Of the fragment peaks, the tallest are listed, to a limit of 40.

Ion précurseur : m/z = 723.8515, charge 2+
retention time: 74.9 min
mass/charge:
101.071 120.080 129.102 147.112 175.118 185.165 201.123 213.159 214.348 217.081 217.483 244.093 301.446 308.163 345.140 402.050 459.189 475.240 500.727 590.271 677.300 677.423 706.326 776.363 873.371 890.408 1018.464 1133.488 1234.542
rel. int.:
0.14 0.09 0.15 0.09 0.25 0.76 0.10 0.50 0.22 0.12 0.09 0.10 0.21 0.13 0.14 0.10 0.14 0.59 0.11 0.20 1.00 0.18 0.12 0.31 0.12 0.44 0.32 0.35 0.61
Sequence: LVTDQNVSDNWR - high
Protein: Low molecular weight phosphotyrosine protein phosphatase (ACP1, A0A8D1TEC2) | Position in protein: 30-41 | Organism: Sus scrofa | Measured neutral mass: 1445.688 Da | Order not shown by the fragments: L1-V2, N10-W11
Marked peaks: y1 at 175.118 | y3 at 475.240 | y4 at 590.271 | y5 at 677.300 | y6 at 776.363 | y7 at 890.408 | y8 at 1018.464 | y9 at 1133.488 | y10 at 1234.542 | b2 at 213.159 | y7-NH3 at 873.371 | y8-H2O++ at 500.727 | a2 at 185.165 | internal VT at 201.123 | internal TD at 217.081 | internal DQ at 244.093 | internal TDQ at 345.140 | Imm-Q at 101.071

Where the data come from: The sample was sourced from Sus scrofa domesticus. For digestion, trypsin was used. Instrument = Q Exactive HF; fragmentation = HCD.